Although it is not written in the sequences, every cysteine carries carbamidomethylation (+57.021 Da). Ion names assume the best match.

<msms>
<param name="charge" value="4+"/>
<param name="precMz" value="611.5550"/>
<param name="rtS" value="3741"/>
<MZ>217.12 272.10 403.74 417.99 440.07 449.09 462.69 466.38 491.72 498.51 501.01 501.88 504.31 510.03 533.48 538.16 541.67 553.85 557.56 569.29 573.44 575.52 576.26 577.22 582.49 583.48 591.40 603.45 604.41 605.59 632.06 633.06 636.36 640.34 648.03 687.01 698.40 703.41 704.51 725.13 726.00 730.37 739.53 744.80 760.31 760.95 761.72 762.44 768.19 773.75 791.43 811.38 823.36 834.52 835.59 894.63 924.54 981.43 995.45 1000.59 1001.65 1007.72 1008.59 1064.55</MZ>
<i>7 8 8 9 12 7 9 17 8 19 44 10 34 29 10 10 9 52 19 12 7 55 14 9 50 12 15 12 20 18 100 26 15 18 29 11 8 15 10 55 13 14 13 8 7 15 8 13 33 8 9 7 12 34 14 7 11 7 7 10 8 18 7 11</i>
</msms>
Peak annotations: 272.10 b3, 462.69 b9++, 466.38 y9++, 498.51 b10++, 510.03 y10++, 541.67 b11++, 575.52 y11++, 582.49 b12-H2O++, 591.40 b12++, 632.06 y12++, 648.03 b13++, 725.13 y14++, 760.31 y15++, 768.19 y22+++, 811.38 b8, 924.54 b9, 995.45 b10, 1064.55 b11-H2O
Proposed sequence: AAELSSHDLASVLMSGVSAHDFAK
How sure: 0.99
Calculated mass: 2442.1849 Da
Precursor mass error: +2.4 ppm
Backbone bonds with an ion: 10 of 23
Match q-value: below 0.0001
Protein: Arginine deiminase (arcA, U1EWG7)
Organism: Cutibacterium granulosum

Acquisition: Sample source (organism): Cutibacterium granulosum DSM 20700. Proteolytic enzyme: trypsin. The instrument in this experiment was Orbitrap Fusion Lumos; ions were fragmented by CID. Low-resolution MS/MS; allow 0.5 m/z on fragment masses.